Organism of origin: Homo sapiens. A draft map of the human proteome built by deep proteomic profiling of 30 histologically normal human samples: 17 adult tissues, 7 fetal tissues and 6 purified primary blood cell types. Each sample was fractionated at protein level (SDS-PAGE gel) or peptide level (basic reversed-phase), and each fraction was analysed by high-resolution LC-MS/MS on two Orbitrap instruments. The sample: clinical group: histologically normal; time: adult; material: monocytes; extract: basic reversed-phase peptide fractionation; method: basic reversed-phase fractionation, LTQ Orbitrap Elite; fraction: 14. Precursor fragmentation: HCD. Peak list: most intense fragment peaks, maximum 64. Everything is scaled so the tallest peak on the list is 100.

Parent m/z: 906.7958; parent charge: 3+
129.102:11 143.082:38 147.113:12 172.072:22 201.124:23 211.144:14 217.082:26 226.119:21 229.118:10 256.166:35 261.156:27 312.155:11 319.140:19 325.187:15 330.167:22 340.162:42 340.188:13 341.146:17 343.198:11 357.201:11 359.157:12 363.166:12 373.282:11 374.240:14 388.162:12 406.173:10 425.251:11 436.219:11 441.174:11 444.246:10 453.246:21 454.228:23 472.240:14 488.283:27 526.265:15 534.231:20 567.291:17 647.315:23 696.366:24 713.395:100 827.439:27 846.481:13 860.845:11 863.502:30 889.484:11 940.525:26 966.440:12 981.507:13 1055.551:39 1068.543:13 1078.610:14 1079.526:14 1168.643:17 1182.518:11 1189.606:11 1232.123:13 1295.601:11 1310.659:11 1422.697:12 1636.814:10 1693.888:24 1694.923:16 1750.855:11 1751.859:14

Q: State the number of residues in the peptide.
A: 25 residues.

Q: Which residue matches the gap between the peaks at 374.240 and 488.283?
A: Gap 114.043: asparagine (N), residue mass 114.043.

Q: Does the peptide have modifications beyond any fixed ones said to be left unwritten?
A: No, nothing to report.

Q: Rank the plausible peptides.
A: AALSEISESHPNSNLLDLNPQNINK [very strong]

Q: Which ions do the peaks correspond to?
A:
m/z 147.113: y1+
m/z 261.156: y2+
m/z 374.240: y3+
m/z 488.283: y4+
m/z 713.395: y6+
m/z 357.201: y6++
m/z 827.439: y7+
m/z 940.525: y8+
m/z 1055.551: y9+
m/z 1168.643: y10+
m/z 1693.888: y15+
m/z 143.082: b2+
m/z 256.166: b3+
m/z 343.198: b4+
m/z 472.240: b5+
m/z 129.102: y1-H2O+
m/z 696.366: y6-NH3+
m/z 325.187: b4-H2O+
m/z 454.228: b5-H2O+
m/z 444.246: a5+
m/z 201.124: int(LS)
m/z 217.082: int(SE)
m/z 226.119: int(PQ)
m/z 229.118: int(LD)
m/z 312.155: int(LSE-H2O)
m/z 330.167: int(LSE)
m/z 340.162: int(NPQ)
m/z 441.174: int(SESH)
m/z 453.246: int(LNPQ)
m/z 526.265: int(PNSNL)
m/z 567.291: int(PQNIN)

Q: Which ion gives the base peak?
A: The identity of the m/z 713.395 peak is y6+: the last 6 residues (PQNINK), charge 1+.

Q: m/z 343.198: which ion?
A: The ion at m/z 343.198 is b4+, corresponding to the first 4 residues (AALS), charge 1+.

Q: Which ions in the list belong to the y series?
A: y1, y2, y3, y4, y6, y7, y8, y9, y10 and y15.